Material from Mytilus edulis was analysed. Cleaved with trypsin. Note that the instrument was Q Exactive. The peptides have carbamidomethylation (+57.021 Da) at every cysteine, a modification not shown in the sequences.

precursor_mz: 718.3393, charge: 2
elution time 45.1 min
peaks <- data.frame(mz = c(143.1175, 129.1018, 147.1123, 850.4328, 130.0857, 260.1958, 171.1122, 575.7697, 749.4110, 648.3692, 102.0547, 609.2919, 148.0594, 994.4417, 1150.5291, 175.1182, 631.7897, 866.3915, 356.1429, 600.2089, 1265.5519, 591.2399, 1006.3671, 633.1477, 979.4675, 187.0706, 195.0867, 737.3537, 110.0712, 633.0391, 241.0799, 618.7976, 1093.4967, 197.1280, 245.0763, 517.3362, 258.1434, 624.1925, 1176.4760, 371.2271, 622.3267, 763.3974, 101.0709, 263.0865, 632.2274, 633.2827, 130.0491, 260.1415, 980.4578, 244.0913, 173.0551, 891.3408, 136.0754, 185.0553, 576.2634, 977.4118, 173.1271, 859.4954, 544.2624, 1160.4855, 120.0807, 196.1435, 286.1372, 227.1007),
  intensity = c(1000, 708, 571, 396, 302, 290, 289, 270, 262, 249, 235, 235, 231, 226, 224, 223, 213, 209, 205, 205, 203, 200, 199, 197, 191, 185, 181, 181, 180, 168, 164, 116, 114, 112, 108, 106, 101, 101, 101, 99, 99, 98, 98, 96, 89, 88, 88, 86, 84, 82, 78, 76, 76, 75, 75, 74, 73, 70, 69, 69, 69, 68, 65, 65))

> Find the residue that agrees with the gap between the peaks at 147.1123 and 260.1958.
Difference 113.0835, in line with leucine or isoleucine (L/I) (residue mass 113.0841).

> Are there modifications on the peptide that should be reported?
Modifications to report: none.

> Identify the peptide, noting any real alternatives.
GLDGNESDMKEIK
Posterior probability: 99%

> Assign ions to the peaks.
147.1123 y1+
260.1958 y2+
517.3362 y4+
648.3692 y5+
763.3974 y6+
850.4328 y7+
979.4675 y8+
1093.4967 y9+
1150.5291 y10+
575.7697 y10++
1265.5519 y11+
633.2827 y11++
171.1122 b2+
286.1372 b3+
1176.4760 b11+
129.1018 y1-H2O+
130.0857 y1-NH3+
371.2271 y3-H2O+
143.1175 a2+
258.1434 a3+
173.0551 int. DG
244.0913 int. NE
260.1415 int. MK
102.0547 Imm-E

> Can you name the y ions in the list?
y1, y2, y4, y5, y6, y7, y8, y9, y10 and y11.